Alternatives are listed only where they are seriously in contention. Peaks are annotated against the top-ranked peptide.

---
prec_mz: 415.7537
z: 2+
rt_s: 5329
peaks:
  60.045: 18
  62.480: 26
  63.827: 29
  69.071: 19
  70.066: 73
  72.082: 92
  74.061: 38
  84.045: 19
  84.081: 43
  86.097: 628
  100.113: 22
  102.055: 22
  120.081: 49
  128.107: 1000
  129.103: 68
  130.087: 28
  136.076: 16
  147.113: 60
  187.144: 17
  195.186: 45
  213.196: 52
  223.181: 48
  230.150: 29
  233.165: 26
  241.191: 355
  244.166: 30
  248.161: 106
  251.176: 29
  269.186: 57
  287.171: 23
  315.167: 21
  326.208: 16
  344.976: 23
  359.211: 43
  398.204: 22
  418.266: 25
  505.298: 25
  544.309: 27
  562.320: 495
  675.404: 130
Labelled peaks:
- 147.11: y1
- 248.16: y2
- 418.27: y4
- 505.30: y5
- 562.32: y6
- 675.40: y7
- 269.19: b2
- 326.21: b3
- 129.10: y1-H2O
- 130.09: y1-NH3
- 230.15: y2-H2O
- 544.31: y6-H2O
- 251.18: b2-H2O
- 128.11: a1
- 241.19: a2
- 315.17: internal LGSG
- 60.05: immonium S
- 74.06: immonium T
- 84.08: immonium K-NH3
- 86.10: immonium L/I
First choice: (+42.01)-ILGSGLTK - fairly confident, 85%
PTMs: acetylation on the N-terminus | Formula: C37H67N9O12 | Monoisotopic mass: 829.4909 Da | Bond coverage: 6 of 7 | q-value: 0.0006 | Protein match: T-complex protein 1 subunit theta (CCT8, Q7K3J0) | Position in protein: 207-214 | Species: Drosophila melanogaster | Residues the ladder does not order: G5-L6

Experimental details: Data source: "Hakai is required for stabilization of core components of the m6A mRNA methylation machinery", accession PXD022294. The sample material stems from Drosophila melanogaster. The sample: strain: S2R+; material: cells; silac mix: Hakai knockdown (heavy) vs lacZ control knockdown (light), forward. Proteins were subjected to digestion with trypsin. Spectra from Q Exactive Plus, fragmentation method HCD.